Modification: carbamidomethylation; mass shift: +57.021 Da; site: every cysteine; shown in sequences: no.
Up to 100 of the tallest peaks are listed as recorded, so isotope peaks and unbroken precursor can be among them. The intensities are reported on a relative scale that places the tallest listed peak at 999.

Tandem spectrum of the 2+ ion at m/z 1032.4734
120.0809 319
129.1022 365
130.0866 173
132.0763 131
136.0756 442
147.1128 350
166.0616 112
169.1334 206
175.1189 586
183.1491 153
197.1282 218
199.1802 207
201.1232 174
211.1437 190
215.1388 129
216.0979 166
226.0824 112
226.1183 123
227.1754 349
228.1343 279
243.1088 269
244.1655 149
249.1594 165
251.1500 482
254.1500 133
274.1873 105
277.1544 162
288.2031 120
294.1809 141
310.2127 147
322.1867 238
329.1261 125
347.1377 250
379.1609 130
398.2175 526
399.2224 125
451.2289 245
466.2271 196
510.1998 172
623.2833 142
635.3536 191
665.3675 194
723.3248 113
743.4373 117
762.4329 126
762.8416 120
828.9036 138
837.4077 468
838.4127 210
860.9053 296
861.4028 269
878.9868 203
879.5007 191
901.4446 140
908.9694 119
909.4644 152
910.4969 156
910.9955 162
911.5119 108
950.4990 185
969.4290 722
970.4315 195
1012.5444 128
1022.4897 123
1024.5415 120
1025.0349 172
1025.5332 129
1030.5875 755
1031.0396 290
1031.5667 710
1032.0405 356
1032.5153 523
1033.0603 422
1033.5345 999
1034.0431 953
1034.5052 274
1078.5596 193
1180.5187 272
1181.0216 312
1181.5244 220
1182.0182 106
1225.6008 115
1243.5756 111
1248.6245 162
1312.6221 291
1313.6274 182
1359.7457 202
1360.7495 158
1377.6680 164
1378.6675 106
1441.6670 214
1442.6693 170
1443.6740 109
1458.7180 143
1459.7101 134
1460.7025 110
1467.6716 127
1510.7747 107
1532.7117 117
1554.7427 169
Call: MSQYLESM[+15.9949]QIGDTIEFR, 99%
Molecular formula: C88H138N22O31S2
Error: -0.8 ppm
Bond coverage: 12 of 16
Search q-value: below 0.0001
Protein's organism: Homo sapiens
Neutral mass: 2062.932 Da
Annotation:
* 120.0809 = imm F
* 136.0756 = imm Y
* 175.1189 = y1
* 322.1867 = y2
* 329.1261 = b3-18
* 347.1377 = b3
* 379.1609 = int(SQY)
* 451.2289 = y3
* 510.1998 = b4
* 623.2833 = b5
* 665.3675 = y5
* 837.4077 = y7
* 838.4127 = y7+i
* 950.4990 = y8
* 1078.5596 = y9
* 1225.6008 = y10
* 1248.6245 = y11-64
* 1312.6221 = y11
* 1313.6274 = y11+i
* 1377.6680 = y12-64
* 1378.6675 = y12-64+i
* 1441.6670 = y12
* 1442.6693 = y12+i
* 1443.6740 = y12+2i
* 1554.7427 = y13

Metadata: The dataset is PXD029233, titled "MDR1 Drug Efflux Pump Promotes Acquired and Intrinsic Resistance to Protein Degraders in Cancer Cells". Species sampled: Homo sapiens. Recorded for this sample: strain: SUM159; material: cancer cells; resistance: MZ1-resistant; extract: total proteome. The proteins underwent trypsin digestion. Fragmentation was carried out by HCD.